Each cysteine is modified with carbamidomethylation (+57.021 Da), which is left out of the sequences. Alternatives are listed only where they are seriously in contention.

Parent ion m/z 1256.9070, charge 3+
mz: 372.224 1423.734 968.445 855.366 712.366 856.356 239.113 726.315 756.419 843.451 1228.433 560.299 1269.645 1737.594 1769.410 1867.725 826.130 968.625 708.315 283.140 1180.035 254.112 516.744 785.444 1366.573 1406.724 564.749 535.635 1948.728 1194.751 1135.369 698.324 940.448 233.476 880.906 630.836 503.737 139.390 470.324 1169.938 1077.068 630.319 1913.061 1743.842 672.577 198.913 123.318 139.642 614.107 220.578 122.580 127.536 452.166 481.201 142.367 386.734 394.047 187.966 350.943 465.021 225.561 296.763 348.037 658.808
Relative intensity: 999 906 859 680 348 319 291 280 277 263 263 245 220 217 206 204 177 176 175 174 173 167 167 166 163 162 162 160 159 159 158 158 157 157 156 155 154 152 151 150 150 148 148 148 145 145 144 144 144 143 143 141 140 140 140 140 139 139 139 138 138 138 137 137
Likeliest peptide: THLCDVEIPGQGPMCESNSTMPGPSLESPVSTPAGK at M+1
Estimated confidence: 90%
Alternatives: none in contention
Modifications: only the fixed ones
Molecular formula: C156H251N43O57S4
Calculated mass: 3766.6947 Da
From protein: Deaminated glutathione amidase (NIT1, Q86X76)
Protein's organism: Homo sapiens
Peak identities:
- 372.224: y4
- 560.299: y6
- 756.419: y8
- 843.451: y9
- 1269.645: y13
- 1423.734: y15
- 712.366: y15++
- 239.113: b2
- 726.315: b6
- 855.366: b7
- 968.445: b8
- 1406.724: y15-NH3
- 708.315: b6-H2O
- 698.324: a6
- 940.448: a8
- 283.140: PGQ internal

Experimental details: This sample is of Homo sapiens origin. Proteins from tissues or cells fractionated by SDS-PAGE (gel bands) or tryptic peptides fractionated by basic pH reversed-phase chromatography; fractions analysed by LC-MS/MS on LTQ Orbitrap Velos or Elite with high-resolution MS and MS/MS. The sample: clinical group: histologically normal; time: adult; material: prostate; extract: basic reversed-phase peptide fractionation; method: basic reversed-phase fractionation, LTQ Orbitrap Elite; fraction: 09. The digestion used trypsin. Peptides were fragmented with HCD.